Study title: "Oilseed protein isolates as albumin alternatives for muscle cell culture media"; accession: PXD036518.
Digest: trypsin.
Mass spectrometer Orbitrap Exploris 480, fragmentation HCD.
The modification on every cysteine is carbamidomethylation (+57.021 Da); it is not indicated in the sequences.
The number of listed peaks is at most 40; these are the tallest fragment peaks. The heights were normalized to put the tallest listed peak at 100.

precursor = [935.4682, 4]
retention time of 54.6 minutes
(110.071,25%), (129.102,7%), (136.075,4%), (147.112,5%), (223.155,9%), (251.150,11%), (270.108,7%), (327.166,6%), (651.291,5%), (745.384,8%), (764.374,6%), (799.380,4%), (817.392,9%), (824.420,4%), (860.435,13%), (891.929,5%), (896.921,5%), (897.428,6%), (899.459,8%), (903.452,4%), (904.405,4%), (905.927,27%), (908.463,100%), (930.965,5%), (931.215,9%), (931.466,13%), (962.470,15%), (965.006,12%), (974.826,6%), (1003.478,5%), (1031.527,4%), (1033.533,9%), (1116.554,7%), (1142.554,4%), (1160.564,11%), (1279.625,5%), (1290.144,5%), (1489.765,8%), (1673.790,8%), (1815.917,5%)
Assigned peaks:
147.112 → y1
904.405 → y7
1003.478 → y8
1116.554 → y9
1279.625 → y10
1489.765 → y12
745.384 → y12^2+
824.420 → y14^2+
1815.917 → y16
908.463 → y16^2+
965.006 → y17^2+
1033.533 → y18^2+
1290.144 → y23^2+
860.435 → y23^3+
903.452 → y24^3+
974.826 → y26^3+
817.392 → b7
1031.527 → b9
1160.564 → b10
1673.790 → b15
905.927 → b16^2+
962.470 → b17^2+
129.102 → y1-18
899.459 → y16-18^2+
799.380 → b7-18
1142.554 → b10-18
896.921 → b16-18^2+
930.965 → prec-18^4+
931.215 → prec-17^4+
223.155 → internal IH-28
251.150 → internal IH
270.108 → internal PGD
327.166 → internal PAGT
651.291 → internal PGDMIH
110.071 → immonium H
136.075 → immonium Y
897.428 → b16-18^2+ M+1
931.466 → prec-17^4+ M+1
Sequence: ESETEKITLEPGDMIHIPAGTPLYIVNRDENEK, 90%
Calculated mass: 3737.8458 Da
Precursor error: -0.6 ppm
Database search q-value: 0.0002